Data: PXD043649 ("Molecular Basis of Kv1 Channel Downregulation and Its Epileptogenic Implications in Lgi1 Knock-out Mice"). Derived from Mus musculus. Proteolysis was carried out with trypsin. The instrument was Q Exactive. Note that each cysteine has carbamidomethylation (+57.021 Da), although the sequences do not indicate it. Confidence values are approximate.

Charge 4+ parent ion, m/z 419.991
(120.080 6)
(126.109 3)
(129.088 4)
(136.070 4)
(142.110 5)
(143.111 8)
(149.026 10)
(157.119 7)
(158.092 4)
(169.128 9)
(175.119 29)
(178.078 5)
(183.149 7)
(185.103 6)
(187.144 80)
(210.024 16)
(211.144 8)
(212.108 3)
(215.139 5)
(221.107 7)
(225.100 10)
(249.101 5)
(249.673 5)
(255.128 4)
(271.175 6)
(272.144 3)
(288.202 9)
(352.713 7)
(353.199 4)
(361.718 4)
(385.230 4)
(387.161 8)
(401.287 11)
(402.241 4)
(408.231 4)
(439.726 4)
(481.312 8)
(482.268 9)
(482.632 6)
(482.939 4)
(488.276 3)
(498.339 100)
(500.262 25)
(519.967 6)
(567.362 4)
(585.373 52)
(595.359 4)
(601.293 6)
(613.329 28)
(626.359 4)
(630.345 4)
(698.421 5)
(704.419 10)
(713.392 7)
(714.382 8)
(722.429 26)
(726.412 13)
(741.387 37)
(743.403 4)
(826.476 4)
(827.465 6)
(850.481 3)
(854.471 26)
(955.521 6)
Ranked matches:
* TLDRDLLQHSPLLR | 0.99
Modified residues: none
Calculated monoisotopic mass: 1675.9370 Da
Matched intensity: 58%
Backbone bonds with an ion: 10 of 13
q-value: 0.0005
Protein match: Leucine-rich repeat and transmembrane domain-containing protein 2 (Lrtm2, Q8BGX3)
Residues: 130-143
Neutral mass: 1675.935 Da
Labelled peaks: y1+ (175.119), y2+ (288.202), y3+ (401.287), y4+ (498.339), y4++ (249.673), y5+ (585.373), y6+ (722.429), y6++ (361.718), y7+ (850.481), y12+++ (488.276), b2+ (215.139), b5+ (601.293), b6+ (714.382), b7+ (827.465), b8+ (955.521), y1-NH3+ (158.092), y2-NH3+ (271.175), y4-NH3+ (481.312), y5-H2O+ (567.362), y6-H2O+ (704.419), y6-H2O++ (352.713), b13-NH3++ (743.403), a2+ (187.144), PL-CO internal (183.149), PL internal (211.144), HS internal (225.100), DRD internal (387.161)